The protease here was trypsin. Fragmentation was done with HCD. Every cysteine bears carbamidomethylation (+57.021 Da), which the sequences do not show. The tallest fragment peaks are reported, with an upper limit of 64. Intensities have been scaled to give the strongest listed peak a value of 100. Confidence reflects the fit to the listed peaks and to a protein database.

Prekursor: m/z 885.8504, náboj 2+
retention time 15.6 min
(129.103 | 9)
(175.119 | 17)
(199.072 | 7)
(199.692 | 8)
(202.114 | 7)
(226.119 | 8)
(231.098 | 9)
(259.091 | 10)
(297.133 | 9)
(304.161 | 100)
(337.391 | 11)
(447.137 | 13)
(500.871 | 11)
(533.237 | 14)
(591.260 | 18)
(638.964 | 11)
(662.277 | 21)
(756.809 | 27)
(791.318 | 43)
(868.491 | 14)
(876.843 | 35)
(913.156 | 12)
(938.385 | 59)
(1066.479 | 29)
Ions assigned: y(1) +R at 175.119; y(2) +E at 304.161; y(4) +ND at 533.237; y(5) +E at 662.277; y(6) +E at 791.318; y(7) +F at 938.385; y(8) +K at 1066.479; y(9)^2+ +D at 591.260; y(12)^2+ +TDD at 756.809; b(2) +EE at 259.091; a(2) at 231.098; parent-H2O^2+ at 876.843; TDDD internal at 447.137
Putative peptide: EETDDDKFEENDER [99%]
Modified residues: none
Formula: C70H103N19O35
Calculated mass: 1769.6864 Da